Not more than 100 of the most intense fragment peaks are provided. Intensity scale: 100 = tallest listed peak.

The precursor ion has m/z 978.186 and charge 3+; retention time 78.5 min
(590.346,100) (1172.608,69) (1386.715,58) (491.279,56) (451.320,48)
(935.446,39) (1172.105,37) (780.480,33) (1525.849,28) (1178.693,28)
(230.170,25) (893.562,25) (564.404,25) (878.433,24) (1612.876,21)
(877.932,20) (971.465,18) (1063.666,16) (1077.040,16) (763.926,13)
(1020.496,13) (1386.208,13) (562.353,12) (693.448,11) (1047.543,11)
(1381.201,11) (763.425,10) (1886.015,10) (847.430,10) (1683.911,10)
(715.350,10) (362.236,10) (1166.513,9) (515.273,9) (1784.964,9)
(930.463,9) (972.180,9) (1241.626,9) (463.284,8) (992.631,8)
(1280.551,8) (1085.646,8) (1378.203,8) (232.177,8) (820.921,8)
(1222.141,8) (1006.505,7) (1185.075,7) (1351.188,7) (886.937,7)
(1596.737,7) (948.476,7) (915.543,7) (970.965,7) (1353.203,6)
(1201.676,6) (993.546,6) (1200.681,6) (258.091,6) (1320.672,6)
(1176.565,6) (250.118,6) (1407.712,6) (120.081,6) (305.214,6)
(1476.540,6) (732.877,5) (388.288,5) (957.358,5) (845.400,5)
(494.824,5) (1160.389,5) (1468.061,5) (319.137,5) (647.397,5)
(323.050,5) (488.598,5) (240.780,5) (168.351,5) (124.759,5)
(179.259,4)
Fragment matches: 451.32: y1 +K[+304.2071], 564.40: y2 +L, 693.45: y3 +E, 780.48: y4 +S, 893.56: y5 +L, 992.63: y6 +V, 1063.67: y7 +A, 1178.69: y8 +D, 1525.85: y11 +PLD[+21.9819], 763.43: y11++, 1612.88: y12 +S, 1683.91: y13 +A, 1784.96: y14 +T, 1886.02: y15 +T, 1172.11: y19++, 362.24: b1 +[+304.2071]-G, 491.28: b2 +E, 590.35: b3 +V, 847.43: b5 +PC[+57.0215], 948.48: b6 +T, 1047.54: b7 +V, 1320.67: b10 +TTA, 1407.71: b11 +S, 930.46: b6-H2O, 463.28: a2, 562.35: a3, 972.18: p-H2O+++, 258.09: internal PC[+57.0215], 305.21: tag ion, 763.93: y11++ isotope, 1172.61: y19++ isotope
Likeliest peptide: [+304.2071]-GEVPC[+57.0215]TVTTASPLDDAVLSELK[+304.2071], carrying a sodium ion in place of a proton (+21.982 Da) at an undetermined site (0.90)
Observed mass: 2931.536 Da

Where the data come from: Source species: Mus musculus. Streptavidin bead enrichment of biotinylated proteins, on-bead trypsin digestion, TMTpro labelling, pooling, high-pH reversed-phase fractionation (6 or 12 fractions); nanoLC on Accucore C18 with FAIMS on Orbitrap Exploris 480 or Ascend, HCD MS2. Experimental condition: extract: streptavidin-enriched biotinylated proteins; fraction: fraction 6. The peptides result from digestion with trypsin. The experiment used HCD for fragmentation.